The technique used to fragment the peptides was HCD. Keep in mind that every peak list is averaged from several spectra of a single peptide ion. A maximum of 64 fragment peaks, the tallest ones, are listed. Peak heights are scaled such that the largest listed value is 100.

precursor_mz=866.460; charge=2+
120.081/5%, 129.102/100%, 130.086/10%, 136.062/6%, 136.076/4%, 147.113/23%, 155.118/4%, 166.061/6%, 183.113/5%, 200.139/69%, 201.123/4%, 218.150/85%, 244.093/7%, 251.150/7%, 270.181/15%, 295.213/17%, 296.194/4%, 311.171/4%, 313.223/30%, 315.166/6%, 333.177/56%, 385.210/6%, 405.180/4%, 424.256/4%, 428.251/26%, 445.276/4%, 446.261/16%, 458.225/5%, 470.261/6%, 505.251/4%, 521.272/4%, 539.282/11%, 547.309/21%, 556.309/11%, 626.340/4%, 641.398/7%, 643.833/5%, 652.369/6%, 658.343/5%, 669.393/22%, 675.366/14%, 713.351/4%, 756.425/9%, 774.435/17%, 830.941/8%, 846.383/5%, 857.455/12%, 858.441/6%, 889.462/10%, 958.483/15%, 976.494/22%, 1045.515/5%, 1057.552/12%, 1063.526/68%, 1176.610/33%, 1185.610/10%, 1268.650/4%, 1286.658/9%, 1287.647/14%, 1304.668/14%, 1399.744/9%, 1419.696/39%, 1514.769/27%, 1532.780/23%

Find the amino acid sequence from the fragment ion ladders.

Precursor: m/z 866.460; charge: 2+; neutral mass: 1730.905 Da.

Beginning at water plus a proton (19.018), read the y ions from the C-terminus:
y1 147.113: +128.095 = K
y2 218.150: +71.037 = A
y3 333.177: +115.027 = a mass that would fit D
y4 446.261: +113.084 = L/I
y5 547.309: +101.048 = T
y6 675.366: +128.057 = Q
y7 774.435: +99.069 = V
y8 889.462: +115.027 = D
y9 976.494: +87.032 = S
y10 1063.526: +87.032 = S
y11 1176.610: +113.084 = L/I
y12 1304.668: +128.058 = Q
y13 1419.696: +115.028 = D
y14 1532.780: +113.084 = L/I
Last y ion to whole peptide (MH+): 199.13 = a gap that could be A + K

b series | from N-terminus | start H+ (1.007):
b2 200.139: +199.132 = a gap that could be A + K
b3 313.223: +113.084 = L/I
b4 428.251: +115.028 = D
b5 556.309: +128.058 = Q
b6 669.393: +113.084 = L/I
b7 756.425: +87.032 = S
b9 958.483: +202.058 = a gap that could be A + M, or C + V, or D + S
b10 1057.552: +99.069 = V
b11 1185.610: +128.058 = Q
b12 1286.658: +101.048 = T
b13 1399.744: +113.086 = L/I
b14 1514.769: +115.025 = a mass that would fit D
From the last b ion to the whole peptide (MH+, less water): 199.13 = a gap that could be A + K

Result: <gap 199.132>LDQLSSDVQTL<gap 115.025>AK, incomplete where a mass is shown. Mass does not tell L from I, so L stands for either.

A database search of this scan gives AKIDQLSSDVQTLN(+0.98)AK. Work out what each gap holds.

- AK: calculated 199.132, observed 199.132
- N(+0.98): calculated 115.027, observed 115.025
Whole peptide: calculated 1730.905 Da, measured 1730.905.

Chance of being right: 0.99
Ions assigned: y1-H2O+ at 129.102 | y1-NH3+ at 130.086 | y1+ at 147.113 | b2-NH3+ at 183.113 | b2+ at 200.139 | y2-NH3+ at 201.123 | y2+ at 218.150 | internal DQ at 244.093 | b3-H2O+ at 295.213 | b3-NH3+ at 296.194 | b3+ at 313.223 | y3-H2O+ at 315.166 | y3+ at 333.177 | b4+ at 428.251 | y4+ at 446.261 | internal QTLN(+0.98) at 458.225 | internal IDQL at 470.261 | b5-NH3+ at 539.282 | y5+ at 547.309 | b5+ at 556.309 | a6+ at 641.398 | b12++ at 643.833 | b6-NH3+ at 652.369 | y6-NH3+ at 658.343 | b6+ at 669.393 | y6+ at 675.366 | b7+ at 756.425 | y7+ at 774.435 | y15++ at 830.941 | prec-H2O++ at 857.455 | y8+ at 889.462 | b9+ at 958.483 | y9+ at 976.494 | y10-H2O+ at 1045.515 | b10+ at 1057.552 | y10+ at 1063.526 | y11+ at 1176.610 | b11+ at 1185.610 | b12-H2O+ at 1268.650 | b12+ at 1286.658 | y12-NH3+ at 1287.647 | y12+ at 1304.668 | b13+ at 1399.744 | y13+ at 1419.696 | b14+ at 1514.769 | y14+ at 1532.780